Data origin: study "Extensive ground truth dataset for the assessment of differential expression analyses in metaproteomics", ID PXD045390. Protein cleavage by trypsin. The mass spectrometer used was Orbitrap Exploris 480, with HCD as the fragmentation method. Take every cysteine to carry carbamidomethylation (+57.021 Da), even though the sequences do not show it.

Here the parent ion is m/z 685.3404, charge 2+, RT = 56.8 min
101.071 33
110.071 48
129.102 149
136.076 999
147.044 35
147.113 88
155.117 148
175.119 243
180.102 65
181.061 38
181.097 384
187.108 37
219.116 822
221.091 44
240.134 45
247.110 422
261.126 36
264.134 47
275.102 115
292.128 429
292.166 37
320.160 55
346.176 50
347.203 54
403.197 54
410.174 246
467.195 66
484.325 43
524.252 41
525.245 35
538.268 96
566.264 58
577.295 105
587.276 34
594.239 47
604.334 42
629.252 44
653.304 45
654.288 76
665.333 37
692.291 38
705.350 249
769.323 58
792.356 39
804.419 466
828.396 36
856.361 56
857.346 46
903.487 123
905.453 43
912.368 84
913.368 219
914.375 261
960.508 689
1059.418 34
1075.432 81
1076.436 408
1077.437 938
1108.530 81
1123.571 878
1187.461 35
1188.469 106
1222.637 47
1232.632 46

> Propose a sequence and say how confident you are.
M[+15.9949]VYGVVQTETAR
Confidence in the match: 99%
Also possible: nothing close

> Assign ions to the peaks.
101.071 imm(Q)
136.076 imm(Y)
175.119 y1
219.116 a2
221.091 int YG
247.110 b2
320.160 int VYG
346.176 b3-CH4SO
347.203 y3
403.197 b4-CH4SO
410.174 b3
467.195 b4
538.268 a5
566.264 b5
577.295 y5
665.333 b6
705.350 y6
804.419 y7
903.487 y8
960.508 y9
1123.571 y10
1222.637 y11

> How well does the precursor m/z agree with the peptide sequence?
Using the theoretical m/z of 685.3427, one obtains an error of -3.3 ppm.

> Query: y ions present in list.
y1, y3, y5, y6, y7, y8, y9, y10 and y11.